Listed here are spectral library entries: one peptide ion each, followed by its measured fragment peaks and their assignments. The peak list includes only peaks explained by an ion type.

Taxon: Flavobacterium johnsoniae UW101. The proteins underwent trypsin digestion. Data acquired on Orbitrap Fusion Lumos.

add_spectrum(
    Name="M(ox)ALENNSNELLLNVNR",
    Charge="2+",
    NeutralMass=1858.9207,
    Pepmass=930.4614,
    moz=[155.080, 175.118, 185.127, 191.083, 215.138, 219.078, 228.133, 229.091, 243.133, 244.091, 268.164, 272.134, 289.160, 304.167, 314.151, 316.122, 332.162, 357.175, 371.202, 388.228, 445.166, 461.204, 485.244, 502.270, 598.326, 615.353, 728.436, 841.519, 952.549, 970.561, 1067.574, 1084.601, 1153.628, 1154.615, 1171.632, 1268.650, 1285.675, 1382.696, 1399.715, 1510.742, 1511.734, 1528.756, 1624.810, 1641.846],
    abundance=[0.116, 0.260, 0.059, 0.507, 0.056, 0.969, 0.054, 0.051, 0.130, 0.104, 0.357, 0.199, 0.433, 0.062, 0.081, 0.057, 0.914, 0.134, 0.057, 0.348, 0.068, 0.141, 0.192, 0.892, 0.104, 1.000, 0.835, 0.598, 0.129, 0.365, 0.073, 0.500, 0.068, 0.102, 0.779, 0.228, 0.578, 0.305, 0.805, 0.151, 0.299, 0.697, 0.064, 0.146],
    annotation=["b2-CH4SO", "y1", "internal AL", "a2", "internal LE-CO", "b2", "internal LN", "internal NN", "internal LE", "internal EN", "b3-CH4SO", "y2-NH3", "y2", "a3", "b3-H2O", "internal NNS", "b3", "internal LEN", "y3-NH3", "y3", "internal ENNS", "b4", "y4-NH3", "y4", "y5-NH3", "y5", "y6", "y7", "y8-H2O", "y8", "y9-NH3", "y9", "y10-H2O", "y10-NH3", "y10", "y11-NH3", "y11", "y12-NH3", "y12", "y13-H2O", "y13-NH3", "y13", "y14-NH3", "y14"]
)
Estimated probability: 99%